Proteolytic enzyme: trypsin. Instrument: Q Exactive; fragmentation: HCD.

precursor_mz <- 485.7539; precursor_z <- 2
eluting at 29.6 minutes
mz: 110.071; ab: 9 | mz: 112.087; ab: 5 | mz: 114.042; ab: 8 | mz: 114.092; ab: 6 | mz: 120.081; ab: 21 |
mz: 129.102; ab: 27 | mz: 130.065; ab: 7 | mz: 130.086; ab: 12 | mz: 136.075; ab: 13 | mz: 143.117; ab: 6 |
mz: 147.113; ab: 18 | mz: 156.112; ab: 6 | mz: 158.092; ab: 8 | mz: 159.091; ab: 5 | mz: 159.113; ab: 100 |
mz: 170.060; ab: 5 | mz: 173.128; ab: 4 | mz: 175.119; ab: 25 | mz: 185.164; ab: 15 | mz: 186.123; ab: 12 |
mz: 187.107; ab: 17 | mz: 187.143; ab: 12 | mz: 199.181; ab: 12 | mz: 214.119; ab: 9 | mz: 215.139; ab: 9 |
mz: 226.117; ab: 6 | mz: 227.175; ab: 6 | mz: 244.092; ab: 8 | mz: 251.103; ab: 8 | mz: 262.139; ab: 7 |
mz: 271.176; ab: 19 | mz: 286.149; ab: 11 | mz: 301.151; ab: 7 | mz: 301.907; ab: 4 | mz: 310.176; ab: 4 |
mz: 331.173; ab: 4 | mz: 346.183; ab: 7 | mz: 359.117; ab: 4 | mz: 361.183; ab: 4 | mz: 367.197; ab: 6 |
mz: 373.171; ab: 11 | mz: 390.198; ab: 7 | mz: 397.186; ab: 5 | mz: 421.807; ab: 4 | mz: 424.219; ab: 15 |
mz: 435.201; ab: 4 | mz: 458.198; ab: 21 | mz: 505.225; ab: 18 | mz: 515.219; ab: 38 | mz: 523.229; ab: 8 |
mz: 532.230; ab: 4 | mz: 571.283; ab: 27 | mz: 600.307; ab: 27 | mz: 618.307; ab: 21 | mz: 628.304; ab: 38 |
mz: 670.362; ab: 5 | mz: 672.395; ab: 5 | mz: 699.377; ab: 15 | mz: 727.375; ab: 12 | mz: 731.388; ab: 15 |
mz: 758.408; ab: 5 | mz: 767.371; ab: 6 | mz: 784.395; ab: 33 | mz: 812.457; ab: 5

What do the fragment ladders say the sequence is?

For the precursor at m/z 485.7539 in charge state 2+, the neutral mass is 969.493 Da.

Stepping through the y ions from the C-terminus, beginning from water plus a proton (19.018):
y1 147.113: +128.095 = K
y2 310.176: +163.063 = Y
y3 367.197: +57.021 = G
y4 424.219: +57.022 = G
y5 571.283: +147.064 = F
y6 670.362: +99.079 = V
y7 784.395: +114.033 = N
From the last y ion up to MH+: 186.11 = a gap that fits S + V (order open)

With a proton (1.007) as the starting point, the b ladder from the N-terminus reads:
b2 187.107: +186.100 = a gap that fits S + V (order open)
b3 301.151: +114.044 = N

Putting the steps together: {186.100}NVFGGYK. This is not a full sequence.

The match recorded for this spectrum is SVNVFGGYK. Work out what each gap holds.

The gap of 186.100 is SV, calculated 186.100.
Its calculated mass is 969.492 Da, and the precursor gives 969.493.

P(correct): 0.99
Ions assigned: imm F = 120.081; y1-H2O = 129.102; y1-NH3 = 130.086; imm Y = 136.075; y1 = 147.113; a2 = 159.113; b2 = 187.107; y5²⁺ = 286.149; b3 = 301.151; y2 = 310.176; y3 = 367.197; y4 = 424.219; y5 = 571.283; y6 = 670.362; y7-NH3 = 767.371; y7 = 784.395